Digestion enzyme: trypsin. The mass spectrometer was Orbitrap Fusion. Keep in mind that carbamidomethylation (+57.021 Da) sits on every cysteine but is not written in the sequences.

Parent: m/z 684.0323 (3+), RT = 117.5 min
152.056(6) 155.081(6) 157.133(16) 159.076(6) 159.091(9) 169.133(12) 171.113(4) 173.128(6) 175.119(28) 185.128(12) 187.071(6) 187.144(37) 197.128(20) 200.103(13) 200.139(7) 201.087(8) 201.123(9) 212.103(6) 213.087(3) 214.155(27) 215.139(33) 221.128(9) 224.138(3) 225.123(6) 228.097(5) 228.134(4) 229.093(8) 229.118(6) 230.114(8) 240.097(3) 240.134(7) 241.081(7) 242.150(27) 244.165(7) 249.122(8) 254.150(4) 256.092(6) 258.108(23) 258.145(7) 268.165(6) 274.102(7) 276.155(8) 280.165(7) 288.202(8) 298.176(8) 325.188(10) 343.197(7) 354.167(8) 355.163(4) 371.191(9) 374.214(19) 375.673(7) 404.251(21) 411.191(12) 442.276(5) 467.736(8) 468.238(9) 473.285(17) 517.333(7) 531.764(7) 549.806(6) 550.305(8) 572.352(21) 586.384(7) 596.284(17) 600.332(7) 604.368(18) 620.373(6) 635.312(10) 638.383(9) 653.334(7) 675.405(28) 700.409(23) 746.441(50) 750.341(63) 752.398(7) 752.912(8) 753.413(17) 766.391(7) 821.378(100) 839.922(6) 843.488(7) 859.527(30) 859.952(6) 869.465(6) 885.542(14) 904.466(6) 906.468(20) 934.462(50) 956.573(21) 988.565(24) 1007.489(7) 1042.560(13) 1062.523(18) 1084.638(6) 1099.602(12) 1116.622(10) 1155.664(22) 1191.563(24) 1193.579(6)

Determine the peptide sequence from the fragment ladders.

Precursor neutral mass is 2049.075 Da (m/z 684.0323, charge state 3+).

For the y series, read from the C-terminus and start from water plus a proton (19.018):
y2 276.155: +257.137 = a mass that would fit E + K, or R + T
y3 404.251: +128.096 = K
y4 517.333: +113.082 = L/I
y5 604.368: +87.035 = S
y6 675.405: +71.037 = A
y7 746.441: +71.036 = A
y8 859.527: +113.086 = L/I
y9 988.565: +129.038 = E
y10 1116.622: +128.057 = Q
Mass difference, last y ion to MH+: 933.46 = a gap of unknown composition

The b ions, taken from the N-terminus, build up from a proton (1.007):
b ion 635.312: +634.305 = a gap of unknown composition
b ion 750.341: +115.029 = D
b ion 821.378: +71.037 = A
b ion 934.462: +113.084 = L/I
b ion 1062.523: +128.061 = Q
b ion 1191.563: +129.040 = E

Combined: <gap 634.305>DALQELAASLK<gap 257.137>. These steps give only the mass of each gap. L is written for L/I.

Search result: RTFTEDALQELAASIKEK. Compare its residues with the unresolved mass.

RTFTE accounts for the 634.305 gap (calc. 634.307).
EK accounts for the 257.137 gap (calc. 257.138).
Peptide mass: 2049.074 Da (calculated).

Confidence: almost certain
What each peak is: 157.133 int(AL-CO); 159.076 int(AS); 173.128 int(SI-CO); 185.128 int(AL); 187.071 int(DA); 201.123 int(SI); 212.103 int(AAS-H2O); 214.155 int(LQ-CO); 221.128 int(TF-CO); 230.114 int(AAS); 240.097 int(QE-H2O); 242.150 int(LQ); 249.122 int(TF); 258.108 int(QE); 258.145 y2-H2O; 276.155 y2; 343.197 int(LAAS); 371.191 int(LQE); 375.673 b6(2+); 404.251 y3; 411.191 b7(2+); 467.736 b8(2+); 468.238 b8(2+) isotope; 517.333 y4; 531.764 b9(2+); 549.806 y10-H2O(2+); 550.305 y10-NH3(2+); 596.284 b10(2+); 604.368 y5; 635.312 b5; 675.405 y6; 746.441 y7; 750.341 b6; 821.378 b7; 859.527 y8; 906.468 a8; 934.462 b8; 988.565 y9; 1062.523 b9; 1099.602 y10-NH3; 1116.622 y10; 1191.563 b10